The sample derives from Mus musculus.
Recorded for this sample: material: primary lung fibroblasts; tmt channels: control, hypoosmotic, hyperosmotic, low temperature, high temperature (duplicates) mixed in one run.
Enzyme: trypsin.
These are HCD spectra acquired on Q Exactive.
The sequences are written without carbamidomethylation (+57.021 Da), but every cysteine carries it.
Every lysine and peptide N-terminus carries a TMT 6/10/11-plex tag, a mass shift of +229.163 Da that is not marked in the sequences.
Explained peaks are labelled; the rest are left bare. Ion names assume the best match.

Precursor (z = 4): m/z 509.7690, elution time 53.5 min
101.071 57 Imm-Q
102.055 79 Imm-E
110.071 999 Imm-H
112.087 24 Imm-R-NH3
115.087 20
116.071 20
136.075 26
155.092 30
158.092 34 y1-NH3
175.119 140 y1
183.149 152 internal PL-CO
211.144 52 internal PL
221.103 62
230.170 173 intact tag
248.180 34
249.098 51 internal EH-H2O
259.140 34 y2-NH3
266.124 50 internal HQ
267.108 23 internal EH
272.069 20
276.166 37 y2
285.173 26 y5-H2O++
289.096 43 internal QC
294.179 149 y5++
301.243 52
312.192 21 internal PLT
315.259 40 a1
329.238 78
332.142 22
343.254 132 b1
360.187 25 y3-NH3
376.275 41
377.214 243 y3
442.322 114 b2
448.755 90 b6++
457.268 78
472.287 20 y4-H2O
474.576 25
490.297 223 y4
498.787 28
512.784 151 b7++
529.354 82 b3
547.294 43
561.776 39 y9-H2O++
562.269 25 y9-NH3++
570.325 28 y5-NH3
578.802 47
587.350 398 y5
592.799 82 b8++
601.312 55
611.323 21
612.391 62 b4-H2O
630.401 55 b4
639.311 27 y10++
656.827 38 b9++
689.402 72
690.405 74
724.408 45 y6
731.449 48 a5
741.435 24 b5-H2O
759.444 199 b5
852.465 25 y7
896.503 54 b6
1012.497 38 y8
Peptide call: LVSTEHQCQHPLTTR
Probability: 99%
PTMs: only the fixed ones | Mass error: -0.1 ppm | Share of listed intensity explained: 84% | Bonds covered: 14 of 14 | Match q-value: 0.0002 | Neutral mass: 2035.047 Da